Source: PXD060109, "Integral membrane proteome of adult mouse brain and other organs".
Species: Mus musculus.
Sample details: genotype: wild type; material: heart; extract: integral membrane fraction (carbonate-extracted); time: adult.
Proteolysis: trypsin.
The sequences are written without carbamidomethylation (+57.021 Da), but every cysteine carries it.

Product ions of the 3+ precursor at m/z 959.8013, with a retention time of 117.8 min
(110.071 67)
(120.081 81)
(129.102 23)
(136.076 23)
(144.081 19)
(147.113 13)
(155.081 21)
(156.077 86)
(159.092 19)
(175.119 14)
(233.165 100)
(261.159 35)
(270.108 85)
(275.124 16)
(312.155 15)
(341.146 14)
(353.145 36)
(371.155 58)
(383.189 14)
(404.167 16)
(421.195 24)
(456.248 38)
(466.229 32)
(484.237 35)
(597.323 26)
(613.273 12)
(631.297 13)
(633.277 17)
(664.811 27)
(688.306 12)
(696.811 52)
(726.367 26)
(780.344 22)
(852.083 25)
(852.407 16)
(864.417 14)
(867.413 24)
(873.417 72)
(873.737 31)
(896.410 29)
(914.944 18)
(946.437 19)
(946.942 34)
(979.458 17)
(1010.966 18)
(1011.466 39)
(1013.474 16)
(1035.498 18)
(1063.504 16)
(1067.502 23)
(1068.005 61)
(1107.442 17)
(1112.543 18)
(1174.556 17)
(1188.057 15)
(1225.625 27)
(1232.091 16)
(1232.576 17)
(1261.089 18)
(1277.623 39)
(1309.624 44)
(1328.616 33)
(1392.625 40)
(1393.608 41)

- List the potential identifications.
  {"IFPGDTILETGEVIPPM[Oxidation]RDFPDQHH": "very high"}

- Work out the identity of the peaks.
  a2+ (233.165) | y1+ (156.077) | int. PGD (270.108) | Imm-F (120.081) | Imm-H (110.071) | int. PGDT (371.155) | y11++ (696.811) | y11+ (1392.625) | y17++ 13C (1011.466) | b2+ (261.159) | y16++ 13C (946.942) | y11-CH4SO+ (1328.616) | y11-CH4SO++ (664.811) | int. PGDTIL (597.323) | y14++ (867.413) | y3+ (421.195) | y18++ (1067.502) | y6+ (780.344) | y16++ (946.437) | y17++ (1010.966) | y20++ (1174.556) | y5+ (633.277) | y3-NH3+ (404.167) | y2-H2O+ (275.124) | y21++ (1232.091) | int. PDQ (341.146) | b6+ (631.297) | y11-NH3++ (688.306) | int. PPM[Oxidation]RD (613.273)

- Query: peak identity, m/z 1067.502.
  m/z 1067.502 represents y18++, namely the last 18 residues (LETGEVIPPMRDFPDQHH), charge 2+.

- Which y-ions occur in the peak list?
  y1, y3, y5, y6, y11, y14, y16, y17, y18, y20 and y21.

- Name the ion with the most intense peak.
  At m/z 233.165: a2+, corresponding to the first 2 residues (IF), charge 1+, minus CO.

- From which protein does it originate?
  NADH dehydrogenase [ubiquinone] 1 beta subcomplex subunit 6 (Ndufb6, Q3UIU2), residues 104 to 128.